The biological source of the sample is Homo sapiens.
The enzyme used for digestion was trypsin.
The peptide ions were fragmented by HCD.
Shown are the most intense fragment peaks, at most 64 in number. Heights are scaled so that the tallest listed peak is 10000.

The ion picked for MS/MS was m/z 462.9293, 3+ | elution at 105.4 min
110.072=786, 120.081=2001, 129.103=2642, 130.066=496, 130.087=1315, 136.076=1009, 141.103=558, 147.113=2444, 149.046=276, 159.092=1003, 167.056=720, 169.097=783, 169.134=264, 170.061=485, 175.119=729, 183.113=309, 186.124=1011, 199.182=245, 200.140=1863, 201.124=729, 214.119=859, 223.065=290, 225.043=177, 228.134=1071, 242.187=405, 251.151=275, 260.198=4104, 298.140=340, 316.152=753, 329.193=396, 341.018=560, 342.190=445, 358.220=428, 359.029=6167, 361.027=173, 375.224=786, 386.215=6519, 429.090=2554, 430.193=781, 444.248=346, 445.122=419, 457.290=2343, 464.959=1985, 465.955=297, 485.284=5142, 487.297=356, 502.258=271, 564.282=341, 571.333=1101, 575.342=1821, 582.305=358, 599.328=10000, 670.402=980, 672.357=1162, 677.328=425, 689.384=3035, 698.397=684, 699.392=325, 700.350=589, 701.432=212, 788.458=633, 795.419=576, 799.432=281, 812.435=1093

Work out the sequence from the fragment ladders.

The precursor is at m/z 462.9293, its charge is 3+, and its neutral mass is 1385.766 Da.

With water plus a proton (19.018) as the starting point, the y ladder from the C-terminus reads:
y1 147.113: +128.095 = K
y2 260.198: +113.085 = L/I
y3 375.224: +115.026 = D
y5 575.342: +200.118 = possibly L/I + S, or T + V (order not shown)
y6 689.384: +114.042 = N
y7 788.458: +99.074 = V
MH+ minus the last y ion: 598.32 = an open gap

The b-ion series, read from the N-terminus, with a start of 1.007 (one proton):
b(n) 329.193: +328.186 = an open gap
b(n) 386.215: +57.022 = G
b(n) 485.284: +99.069 = V
b(n) 599.328: +114.044 = N
b(n) 698.397: +99.069 = V
b(n) 812.435: +114.038 = N

Combined: <328.186>GVNVN<200.118>DLK. These steps give only the mass of each gap. L is written for L/I.

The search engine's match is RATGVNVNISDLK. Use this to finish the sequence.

328.186: RAT, 328.186 by calculation
200.118: IS, 200.116 by calculation
Total: 1385.763 Da calculated, 1385.766 Da from the precursor.

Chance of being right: 0.99
Fragment assignments: y1 at 147.113 | y2 at 260.198 | y3 at 375.224 | y5 at 575.342 | y6 at 689.384 | y7 at 788.458 | b3 at 329.193 | b4 at 386.215 | b5 at 485.284 | b6 at 599.328 | b7 at 698.397 | b8 at 812.435 | y1-H2O at 129.103 | y1-NH3 at 130.087 | y2-H2O at 242.187 | y4-H2O at 444.248 | y6-NH3 at 672.357 | b6-NH3 at 582.305 | b8-NH3 at 795.419 | a4 at 358.220 | a5 at 457.290 | a6 at 571.333 | a7 at 670.402 | internal IS-H2O at 183.113 | internal VN-CO at 186.124 | internal NI-CO at 200.140 | internal IS at 201.124 | internal VN at 214.119 | internal NI at 228.134 | internal ISD-H2O at 298.140 | internal ISD at 316.152 | internal NISD at 430.193